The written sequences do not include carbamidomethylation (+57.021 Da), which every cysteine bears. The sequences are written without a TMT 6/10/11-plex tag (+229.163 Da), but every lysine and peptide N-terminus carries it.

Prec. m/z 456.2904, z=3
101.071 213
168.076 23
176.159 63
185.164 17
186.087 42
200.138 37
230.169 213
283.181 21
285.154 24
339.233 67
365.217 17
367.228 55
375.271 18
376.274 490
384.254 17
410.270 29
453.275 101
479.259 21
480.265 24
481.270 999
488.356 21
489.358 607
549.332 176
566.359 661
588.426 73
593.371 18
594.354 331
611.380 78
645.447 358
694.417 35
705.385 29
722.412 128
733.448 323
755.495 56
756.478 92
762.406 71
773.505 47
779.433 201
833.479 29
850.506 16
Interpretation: HNIQGVLK (confidence 0.99)
Mods: only the fixed ones | Molecular formula: C56[13C]8H109N15[15N]2O15 | Mass error: -0.3 ppm | Intensity explained: 83% | Protein: Cyclic nucleotide-binding domain-containing protein (NEMVEDRAFT_v1g83866, A7RJW7) | Species: Nematostella vectensis
Interpreted peaks: [(101.07, "Imm-Q"), (186.09, "internal-QG"), (230.17, "cleaved tag"), (285.15, "internal-QGV"), (339.23, "a1"), (367.23, "b1"), (376.27, "y1"), (453.28, "a2"), (481.27, "b2"), (489.36, "y2"), (566.36, "a3"), (588.43, "y3"), (594.35, "b3"), (645.45, "y4"), (694.42, "a4"), (705.39, "b4-NH3"), (722.41, "b4"), (756.48, "y5-NH3"), (762.41, "b5-NH3"), (773.51, "y5"), (779.43, "b5")]

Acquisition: organism=Nematostella vectensis. Recorded for this sample: material: decellularized mesoglea (extracellular matrix). Protease: trypsin. Acquired on Q Exactive.